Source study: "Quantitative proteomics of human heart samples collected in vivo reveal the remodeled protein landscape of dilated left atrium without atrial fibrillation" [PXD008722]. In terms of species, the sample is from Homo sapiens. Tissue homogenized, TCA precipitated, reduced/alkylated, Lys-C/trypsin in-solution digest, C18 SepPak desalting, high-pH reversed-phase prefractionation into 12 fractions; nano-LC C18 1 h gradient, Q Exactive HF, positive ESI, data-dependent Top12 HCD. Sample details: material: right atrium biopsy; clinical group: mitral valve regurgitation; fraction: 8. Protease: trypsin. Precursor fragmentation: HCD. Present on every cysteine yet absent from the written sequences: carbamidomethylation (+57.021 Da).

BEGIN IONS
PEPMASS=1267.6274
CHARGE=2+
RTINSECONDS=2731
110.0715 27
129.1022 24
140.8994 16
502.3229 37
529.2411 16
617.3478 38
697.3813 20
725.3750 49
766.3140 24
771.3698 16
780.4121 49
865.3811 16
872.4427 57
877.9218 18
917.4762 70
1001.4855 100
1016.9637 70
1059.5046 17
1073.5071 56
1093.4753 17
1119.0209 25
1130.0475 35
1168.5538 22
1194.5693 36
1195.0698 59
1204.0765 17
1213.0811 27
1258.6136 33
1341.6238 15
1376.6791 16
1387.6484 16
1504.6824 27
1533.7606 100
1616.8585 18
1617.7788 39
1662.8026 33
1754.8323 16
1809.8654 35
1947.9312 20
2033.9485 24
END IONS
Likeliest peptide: AKVAMSHFEPNEYIHYDLLEK (prob. 98%)
Mods: none
Calculated monoisotopic mass: 2533.2311 Da
Backbone bonds with an ion: 13 of 20
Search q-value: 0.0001
Protein: Aconitate hydratase, mitochondrial (ACO2, Q99798)
Observed mass: 2533.240 Da
Ion assignments:
  110.07 imm H
  129.10 y1-H2O
  502.32 y4
  529.24 internal IHYD
  617.35 y5
  697.38 a7
  725.38 b7
  780.41 y6
  872.44 b8
  877.92 b15++
  917.48 y7
  1001.49 b9
  1016.96 b17++
  1073.51 b18++
  1130.05 b19++
  1194.57 b20++
  1195.07 b20++ isotope
  1258.61 p-H2O++
  1341.62 b12
  1504.68 b13
  1533.76 y12
  1617.78 b14
  1662.80 y13
  1754.83 b15
  1809.87 y14
  2033.95 y16